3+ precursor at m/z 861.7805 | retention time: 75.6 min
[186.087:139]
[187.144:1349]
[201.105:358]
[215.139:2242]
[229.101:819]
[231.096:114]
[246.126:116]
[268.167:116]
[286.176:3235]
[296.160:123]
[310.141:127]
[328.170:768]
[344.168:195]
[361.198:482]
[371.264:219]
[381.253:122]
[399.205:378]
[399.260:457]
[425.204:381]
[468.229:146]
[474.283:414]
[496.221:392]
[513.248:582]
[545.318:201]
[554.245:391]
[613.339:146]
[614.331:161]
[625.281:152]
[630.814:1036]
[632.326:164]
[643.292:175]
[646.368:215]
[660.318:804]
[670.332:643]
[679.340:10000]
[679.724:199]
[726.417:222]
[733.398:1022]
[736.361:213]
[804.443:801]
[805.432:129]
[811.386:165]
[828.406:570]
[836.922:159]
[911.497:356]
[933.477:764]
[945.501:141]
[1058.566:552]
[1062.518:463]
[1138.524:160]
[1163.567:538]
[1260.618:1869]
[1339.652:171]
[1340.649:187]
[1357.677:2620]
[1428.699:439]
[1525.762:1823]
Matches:
  TLALPMVANFPAPPTEEASTAIWR (firm)
Elemental formula: C118H183N29O34S
Calculated mass: 2582.3203 Da
Error: -0.2 ppm
Share of listed intensity explained: 94%
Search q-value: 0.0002
Precursor neutral mass: 2582.320 Da
Residues the ladder does not order: T1-L2, P5-V7, A8-N9, W23-R24
What each peak is:
y2 +WR 361.198
y3 +I 474.283
y4 +A 545.318
y5 +T 646.368
y6 +S 733.398
y7 +A 804.443
y8 +E 933.477
y9 +E 1062.518
y10 +T 1163.567
y11 +P 1260.618
y11^2 630.814
y12 +P 1357.677
y12^2 679.340
y13 +A 1428.699
y14 +P 1525.762
y15^2 +F 836.922
b2 +TL 215.139
b3 +A 286.176
b4 +L 399.260
b7 +PMV 726.417
b9 +AN 911.497
b10 +F 1058.566
y2-NH3 344.168
y12-H2O 1339.652
y12-NH3 1340.649
y12-H2O^2 670.332
y15-NH3^2 828.406
b3-H2O 268.167
b4-H2O 381.253
a2 187.144
a4 371.264
int AN 186.087
int PM-CO 201.105
int PM 229.101
int TE 231.096
int PPT 296.160
int PMV 328.170
int PMVA 399.205
int PPTE 425.204
int PMVAN 513.248
int PPTEE 554.245
int PPTEEA 625.281
int PMVANF 660.318

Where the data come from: The specimen is from Caulobacter vibrioides. Experimental condition: strain: NA1000 derivative; material: cells; extract: anti-FLAG co-immunoprecipitation after formaldehyde crosslinking. Peptides were produced with trypsin as the protease. Instrument: Q Exactive Plus, HCD.